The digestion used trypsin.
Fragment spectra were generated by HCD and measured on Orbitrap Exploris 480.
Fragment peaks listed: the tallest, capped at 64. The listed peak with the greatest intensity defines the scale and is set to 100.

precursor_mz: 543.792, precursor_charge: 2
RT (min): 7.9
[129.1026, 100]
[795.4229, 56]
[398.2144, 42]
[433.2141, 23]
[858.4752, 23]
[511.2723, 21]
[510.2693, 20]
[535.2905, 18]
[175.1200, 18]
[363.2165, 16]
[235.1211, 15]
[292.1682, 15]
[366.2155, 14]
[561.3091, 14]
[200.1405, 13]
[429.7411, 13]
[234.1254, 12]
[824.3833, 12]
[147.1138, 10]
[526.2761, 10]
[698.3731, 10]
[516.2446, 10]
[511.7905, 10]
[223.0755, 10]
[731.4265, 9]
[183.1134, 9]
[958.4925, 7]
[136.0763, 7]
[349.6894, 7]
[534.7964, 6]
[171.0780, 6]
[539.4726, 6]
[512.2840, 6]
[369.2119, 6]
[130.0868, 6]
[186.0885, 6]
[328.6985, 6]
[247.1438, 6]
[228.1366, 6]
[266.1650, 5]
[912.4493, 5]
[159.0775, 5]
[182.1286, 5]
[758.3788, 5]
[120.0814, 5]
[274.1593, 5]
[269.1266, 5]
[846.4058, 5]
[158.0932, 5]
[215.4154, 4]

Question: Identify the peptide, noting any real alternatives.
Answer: KYPHKPIM(+15.99)G - 0.99

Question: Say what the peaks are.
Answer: 223.0755 y2, 433.2141 y4, 561.3091 y5, 698.3731 y6, 349.6894 y6²⁺, 795.4229 y7, 398.2144 y7²⁺, 958.4925 y8, 292.1682 b2, 526.2761 b4, 159.0775 y2-CH4SO, 731.4265 y7-CH4SO, 366.2155 y7-CH4SO²⁺, 274.1593 b2-H2O, 534.7964 parent-H2O²⁺, 535.2905 parent-NH3²⁺, 363.2165 internal-PHK, 136.0763 imm(Y)